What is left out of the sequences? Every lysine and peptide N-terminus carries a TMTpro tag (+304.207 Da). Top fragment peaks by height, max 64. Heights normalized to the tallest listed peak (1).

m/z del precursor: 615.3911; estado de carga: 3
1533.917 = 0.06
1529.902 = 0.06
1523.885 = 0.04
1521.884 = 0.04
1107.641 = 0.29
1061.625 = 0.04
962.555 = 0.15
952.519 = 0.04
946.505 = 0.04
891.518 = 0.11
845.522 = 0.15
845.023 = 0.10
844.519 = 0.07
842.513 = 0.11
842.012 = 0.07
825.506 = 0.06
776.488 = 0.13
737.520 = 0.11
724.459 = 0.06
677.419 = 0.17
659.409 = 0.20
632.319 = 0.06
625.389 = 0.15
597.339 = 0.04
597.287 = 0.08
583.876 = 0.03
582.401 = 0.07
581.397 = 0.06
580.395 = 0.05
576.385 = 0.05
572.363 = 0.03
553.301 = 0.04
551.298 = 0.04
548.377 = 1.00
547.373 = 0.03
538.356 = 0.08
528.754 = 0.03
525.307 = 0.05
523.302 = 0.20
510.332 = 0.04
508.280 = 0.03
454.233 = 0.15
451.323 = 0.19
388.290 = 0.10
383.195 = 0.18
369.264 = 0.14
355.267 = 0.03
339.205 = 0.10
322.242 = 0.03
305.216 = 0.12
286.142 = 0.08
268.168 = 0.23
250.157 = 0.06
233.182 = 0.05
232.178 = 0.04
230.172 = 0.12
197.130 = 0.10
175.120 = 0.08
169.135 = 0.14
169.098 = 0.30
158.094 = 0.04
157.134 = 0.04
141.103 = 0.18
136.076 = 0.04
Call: KPGQTVSSK
Posterior probability: 99%
Runners-up: none
Modified residues: only the fixed ones | Chemical formula: C63[13C]21H145N15[15N]6O23 | Theoretical neutral mass: 1843.1349 Da | Mass error: +9.0 ppm | Matched intensity: 18% | Precursor neutral mass: 1843.151 Da
Peaks accounted for:
y8+ 1107.641
y1+ 451.323
y3+ 625.389
b1++ 369.264
whole tag 305.216
b1+ 737.520
y2+ 538.356
y5+ 825.506
y4+ 724.459
b4++ 510.332

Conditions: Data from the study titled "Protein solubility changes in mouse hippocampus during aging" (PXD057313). Source species: Mus musculus. The sample: run type: fraction series; material: hippocampus; fraction: 15. The enzyme used for digestion was trypsin. Tandem mass spectra were obtained on Orbitrap Exploris 480 by means of HCD fragmentation.